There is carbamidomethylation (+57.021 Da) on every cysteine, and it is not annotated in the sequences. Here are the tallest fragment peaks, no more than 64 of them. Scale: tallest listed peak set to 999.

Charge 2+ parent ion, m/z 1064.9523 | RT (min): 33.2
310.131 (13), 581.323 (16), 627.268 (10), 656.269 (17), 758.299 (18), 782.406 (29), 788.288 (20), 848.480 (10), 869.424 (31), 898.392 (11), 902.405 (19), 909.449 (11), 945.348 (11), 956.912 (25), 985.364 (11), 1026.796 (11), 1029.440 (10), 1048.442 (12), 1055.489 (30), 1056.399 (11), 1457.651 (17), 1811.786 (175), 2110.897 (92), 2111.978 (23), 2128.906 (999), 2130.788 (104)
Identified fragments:
ion	m/z
y5+	581.323
y7+	782.406
y8+	869.424
y10+	1055.489
y17+	1811.786
y18++	956.912
b7+	788.288
b9-H2O+	985.364
b10-H2O+	1056.399
p+	2128.906
Peptide: ESTPEEDSQADASNSASLYK
Match confidence: 90%
Also possible: -
Modified residues: none; Formula: C86H133N23O40; Intensity explained: 78%; Backbone bonds with an ion: 7 of 19; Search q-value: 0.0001; Precursor neutral mass: 2127.890 Da

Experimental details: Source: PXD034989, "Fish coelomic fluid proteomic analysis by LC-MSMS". Protein cleavage by trypsin. MS/MS acquired on timsTOF Pro.